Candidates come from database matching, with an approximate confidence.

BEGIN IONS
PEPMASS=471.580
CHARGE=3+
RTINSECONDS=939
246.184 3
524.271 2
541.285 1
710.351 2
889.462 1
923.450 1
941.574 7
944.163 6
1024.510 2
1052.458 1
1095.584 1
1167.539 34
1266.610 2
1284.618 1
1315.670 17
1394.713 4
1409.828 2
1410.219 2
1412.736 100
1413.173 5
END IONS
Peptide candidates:
  PFSKKDWYDVK - confident, 99%
Mods: none
Theoretical neutral mass: 1411.7136 Da
Share of listed intensity explained: 83%
Bonds covered: 6 of 10
Measured neutral mass: 1411.718 Da
Annotated peaks:
m/z 246.184: y2
m/z 524.271: y4
m/z 541.285: y8^2
m/z 710.351: y5
m/z 889.462: b7
m/z 1167.539: b9
m/z 1266.610: b10
m/z 1315.670: y10
m/z 1412.736: precursor

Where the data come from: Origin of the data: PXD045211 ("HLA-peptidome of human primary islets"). Sampled organism(s): Homo sapiens. Sample conditions: material: pancreatic islets; clinical group: non-diabetic donor; treatment: none (untreated); extract: HLA class I-bound peptides (W6/32 immunoprecipitation). Undigested sample; no protease applied. Analysis was carried out on timsTOF SCP.